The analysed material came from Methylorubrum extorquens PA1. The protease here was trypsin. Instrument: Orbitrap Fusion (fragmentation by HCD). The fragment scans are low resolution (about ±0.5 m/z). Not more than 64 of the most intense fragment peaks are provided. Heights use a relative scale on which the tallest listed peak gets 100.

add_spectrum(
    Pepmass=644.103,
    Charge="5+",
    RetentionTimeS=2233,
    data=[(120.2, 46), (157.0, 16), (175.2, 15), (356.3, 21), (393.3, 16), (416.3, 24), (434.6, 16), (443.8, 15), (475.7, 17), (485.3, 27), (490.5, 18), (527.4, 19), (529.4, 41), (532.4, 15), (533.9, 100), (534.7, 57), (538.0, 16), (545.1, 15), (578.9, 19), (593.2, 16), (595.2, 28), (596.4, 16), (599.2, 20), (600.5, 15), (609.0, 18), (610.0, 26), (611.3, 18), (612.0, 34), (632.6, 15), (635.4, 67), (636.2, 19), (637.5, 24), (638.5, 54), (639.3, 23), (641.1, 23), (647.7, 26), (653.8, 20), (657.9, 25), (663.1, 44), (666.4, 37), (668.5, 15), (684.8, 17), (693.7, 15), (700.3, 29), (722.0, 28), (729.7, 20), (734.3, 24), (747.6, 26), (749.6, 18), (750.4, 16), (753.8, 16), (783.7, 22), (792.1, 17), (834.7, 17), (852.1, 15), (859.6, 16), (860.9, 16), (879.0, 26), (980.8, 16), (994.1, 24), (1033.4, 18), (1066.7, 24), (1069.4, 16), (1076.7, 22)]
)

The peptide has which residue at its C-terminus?
Arginine, written R.

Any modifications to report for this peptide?
Yes: carbamidomethylation on C9.

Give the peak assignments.
120.2 imm F
175.2 y(1)
393.3 a(4)
416.3 y(4)
485.3 y(9)++
529.4 y(5)
533.9 y(10)++
635.4 y(18)+++ or b(17)+++
657.9 b(11)++ or y(12)++
666.4 y(6)
859.6 y(16)++
1066.7 y(10)

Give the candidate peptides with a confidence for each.
SPVHPNDHC(cam)NRGQSSNDTFPTAMHIAVAR
Probability correct: 99%
Could also be: n/a

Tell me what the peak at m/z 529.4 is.
m/z 529.4 corresponds to y(5), i.e. the last 5 residues (IAVAR), charge 1+.

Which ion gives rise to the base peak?
The peak at m/z 533.9 belongs to y(10)++, i.e. the last 10 residues (PTAMHIAVAR), charge 2+.

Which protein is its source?
Fumarate hydratase class II (fumC, A0AAX3W8Y6), residues 133 to 161.

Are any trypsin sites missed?
1, after R11.